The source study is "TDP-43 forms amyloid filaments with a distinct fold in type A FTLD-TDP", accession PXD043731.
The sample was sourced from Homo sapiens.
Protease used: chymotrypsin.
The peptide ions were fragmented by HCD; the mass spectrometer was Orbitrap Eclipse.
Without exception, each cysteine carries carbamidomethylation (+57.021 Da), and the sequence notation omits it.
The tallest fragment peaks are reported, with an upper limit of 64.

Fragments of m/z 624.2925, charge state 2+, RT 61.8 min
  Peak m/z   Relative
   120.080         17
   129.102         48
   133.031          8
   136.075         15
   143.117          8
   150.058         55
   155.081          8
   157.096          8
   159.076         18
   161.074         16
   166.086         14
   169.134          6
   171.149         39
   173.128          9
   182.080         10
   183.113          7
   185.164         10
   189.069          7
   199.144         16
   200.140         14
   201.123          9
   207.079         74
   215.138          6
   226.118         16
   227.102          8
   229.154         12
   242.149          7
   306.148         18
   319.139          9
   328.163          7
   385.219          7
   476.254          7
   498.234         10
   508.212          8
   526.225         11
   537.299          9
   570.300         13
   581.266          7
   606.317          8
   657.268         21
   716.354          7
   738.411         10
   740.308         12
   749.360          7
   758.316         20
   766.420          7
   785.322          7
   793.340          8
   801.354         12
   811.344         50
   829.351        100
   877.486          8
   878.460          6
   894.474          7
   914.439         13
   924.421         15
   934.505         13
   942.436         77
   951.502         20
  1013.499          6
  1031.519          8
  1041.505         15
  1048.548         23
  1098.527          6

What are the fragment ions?
| m/z | ion |
|---|---|
| 150.058 | y1 +M |
| 207.079 | y2 +G |
| 306.148 | y3 +V |
| 159.076 | b2 +GT |
| 526.225 | b5 +ETH |
| 657.268 | b6 +M |
| 758.316 | b7 +T |
| 829.351 | b8 +A |
| 942.436 | b9 +I |
| 1041.505 | b10 +V |
| 1098.527 | b11 +G |
| 189.069 | y2-H2O |
| 508.212 | b5-H2O |
| 740.308 | b7-H2O |
| 811.344 | b8-H2O |
| 924.421 | b9-H2O |
| 498.234 | a5 |
| 801.354 | a8 |
| 914.439 | a9 |
| 129.102 | VG-CO internal |
| 157.096 | VG internal |

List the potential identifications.
GTETHMTAIVGM (0.99)